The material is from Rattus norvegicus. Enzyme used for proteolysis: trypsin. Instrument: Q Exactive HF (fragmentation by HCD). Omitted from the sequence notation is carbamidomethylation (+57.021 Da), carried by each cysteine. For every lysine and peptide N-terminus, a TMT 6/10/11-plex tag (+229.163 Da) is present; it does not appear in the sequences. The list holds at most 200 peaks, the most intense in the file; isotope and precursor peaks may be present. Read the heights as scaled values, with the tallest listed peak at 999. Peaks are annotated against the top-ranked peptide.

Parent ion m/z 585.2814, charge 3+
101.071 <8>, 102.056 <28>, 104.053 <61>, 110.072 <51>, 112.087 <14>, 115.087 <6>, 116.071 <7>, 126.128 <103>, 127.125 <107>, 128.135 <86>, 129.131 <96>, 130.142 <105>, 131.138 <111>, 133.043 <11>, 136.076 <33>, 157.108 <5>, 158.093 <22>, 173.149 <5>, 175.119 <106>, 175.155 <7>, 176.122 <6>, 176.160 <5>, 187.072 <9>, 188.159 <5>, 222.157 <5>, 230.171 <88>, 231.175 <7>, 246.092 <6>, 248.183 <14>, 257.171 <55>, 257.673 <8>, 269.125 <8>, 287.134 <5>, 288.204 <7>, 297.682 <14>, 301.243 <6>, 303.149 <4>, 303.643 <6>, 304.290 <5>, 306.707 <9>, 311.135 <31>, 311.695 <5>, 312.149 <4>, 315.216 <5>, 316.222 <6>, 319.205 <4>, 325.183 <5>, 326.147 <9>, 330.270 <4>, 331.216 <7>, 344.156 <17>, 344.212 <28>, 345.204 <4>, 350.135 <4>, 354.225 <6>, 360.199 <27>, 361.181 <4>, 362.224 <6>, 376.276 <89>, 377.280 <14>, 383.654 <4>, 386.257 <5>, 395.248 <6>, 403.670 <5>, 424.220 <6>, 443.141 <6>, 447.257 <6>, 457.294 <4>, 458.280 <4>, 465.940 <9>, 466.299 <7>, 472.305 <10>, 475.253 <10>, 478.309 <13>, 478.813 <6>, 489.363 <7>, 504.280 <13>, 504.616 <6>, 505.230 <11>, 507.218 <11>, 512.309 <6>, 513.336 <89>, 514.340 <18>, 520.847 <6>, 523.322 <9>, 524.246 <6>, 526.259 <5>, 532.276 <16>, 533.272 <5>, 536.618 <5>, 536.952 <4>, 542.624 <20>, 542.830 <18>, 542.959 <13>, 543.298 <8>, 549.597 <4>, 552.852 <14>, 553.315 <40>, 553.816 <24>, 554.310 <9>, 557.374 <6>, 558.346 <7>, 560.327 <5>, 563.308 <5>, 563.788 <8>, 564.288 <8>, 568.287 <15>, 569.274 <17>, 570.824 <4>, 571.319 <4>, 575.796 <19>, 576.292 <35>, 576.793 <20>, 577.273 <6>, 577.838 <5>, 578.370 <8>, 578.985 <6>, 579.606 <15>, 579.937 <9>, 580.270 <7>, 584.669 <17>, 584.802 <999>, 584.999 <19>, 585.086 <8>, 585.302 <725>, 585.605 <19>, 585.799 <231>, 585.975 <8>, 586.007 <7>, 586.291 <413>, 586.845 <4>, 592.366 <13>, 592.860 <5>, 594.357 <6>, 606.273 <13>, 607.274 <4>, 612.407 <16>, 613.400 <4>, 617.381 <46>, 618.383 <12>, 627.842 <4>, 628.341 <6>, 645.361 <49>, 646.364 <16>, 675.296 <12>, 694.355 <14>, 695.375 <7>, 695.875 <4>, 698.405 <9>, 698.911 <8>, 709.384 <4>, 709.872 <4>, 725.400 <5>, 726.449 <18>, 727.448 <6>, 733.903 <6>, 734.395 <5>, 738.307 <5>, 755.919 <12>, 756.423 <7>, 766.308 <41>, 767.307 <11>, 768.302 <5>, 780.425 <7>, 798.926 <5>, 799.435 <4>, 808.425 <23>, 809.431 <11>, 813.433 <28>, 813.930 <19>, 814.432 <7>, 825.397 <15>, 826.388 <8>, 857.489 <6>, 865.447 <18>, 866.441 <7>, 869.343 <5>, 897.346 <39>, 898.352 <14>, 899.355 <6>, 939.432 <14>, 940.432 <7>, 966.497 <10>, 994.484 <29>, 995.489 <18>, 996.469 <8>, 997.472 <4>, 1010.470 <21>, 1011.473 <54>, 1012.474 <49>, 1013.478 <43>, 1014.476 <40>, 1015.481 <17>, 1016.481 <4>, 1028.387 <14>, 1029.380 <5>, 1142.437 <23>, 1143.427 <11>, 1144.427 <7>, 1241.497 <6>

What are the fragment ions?
- 104.05: immonium M
- 110.07: immonium H
- 126.13: reporter ion
- 127.13: reporter ion
- 128.14: reporter ion
- 129.13: reporter ion
- 130.14: reporter ion
- 131.14: reporter ion
- 133.04: immonium C(cam)
- 230.17: cleaved tag
- 231.18: cleaved tag iso1
- 257.17: y2++
- 257.67: y2++ iso1
- 306.71: y3++
- 376.28: y1+
- 377.28: y1+ iso1
- 505.23: b2+
- 513.34: y2+
- 514.34: y2+ iso1
- 579.61: precursor-NH3+++
- 579.94: precursor-NH3+++ iso1
- 580.27: precursor-NH3+++ iso2
- 606.27: b3+
- 607.27: b3+ iso1
- 612.41: y3+
- 726.45: y4+
- 727.45: y4+ iso1
- 766.31: b4+
- 767.31: b4+ iso1
- 857.49: y5+
- 897.35: b5+
- 898.35: b5+ iso1
- 899.36: b5+ iso2
- 1028.39: b6+
- 1142.44: b7+
- 1241.50: b8+

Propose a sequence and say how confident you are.
CDTCMMNVHK 99%
Probably co-isolated: NMGLYGER [z=2] - y1+ 175.12, y3+ 361.18, b2+ 475.25, y4+ 524.25, b3+ 532.28, b4+ 645.36, y6+ 694.36, b5+ 808.43, y7+ 825.40, b6+ 865.45, b7+ 994.48